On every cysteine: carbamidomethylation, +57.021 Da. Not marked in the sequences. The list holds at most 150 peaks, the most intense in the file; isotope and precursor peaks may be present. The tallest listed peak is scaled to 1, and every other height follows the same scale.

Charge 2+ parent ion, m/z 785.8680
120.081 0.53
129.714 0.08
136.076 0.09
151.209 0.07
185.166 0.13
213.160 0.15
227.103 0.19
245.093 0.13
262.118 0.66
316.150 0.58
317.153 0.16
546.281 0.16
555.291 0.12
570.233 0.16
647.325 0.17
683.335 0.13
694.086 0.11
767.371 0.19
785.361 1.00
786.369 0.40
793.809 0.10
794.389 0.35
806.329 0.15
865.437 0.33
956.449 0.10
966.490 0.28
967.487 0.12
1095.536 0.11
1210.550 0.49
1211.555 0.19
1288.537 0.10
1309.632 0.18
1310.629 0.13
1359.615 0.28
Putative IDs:
#1 FNVDETAFTGAWGR | 99%
Mods: none
Intensity explained: 47%
Cleavages seen: 8 of 13
Taxon: Aspergillus oryzae
Order not fixed by the main ion series: F1-N2, G10-R14
What each peak is:
262.118 b2
120.081 imm(F)
1210.550 y11
794.389 y7
865.437 y8
966.490 y9
1211.555 y11 13C
1309.632 y12
647.325 y6
546.281 y5
245.093 b2-NH3
1310.629 y12 13C
967.487 y9 13C
1095.536 y10

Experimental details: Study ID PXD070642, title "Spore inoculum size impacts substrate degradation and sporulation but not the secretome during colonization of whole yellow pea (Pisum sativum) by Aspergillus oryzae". Species listed for the study: Lathyrus oleraceus and Aspergillus oryzae RIB40. Conditions of this sample: material: aqueous extract of colonized pea; time: 7 days; medium: whole yellow pea (solid-state fermentation). The proteins underwent trypsin digestion. Which instrument? Orbitrap Exploris 480.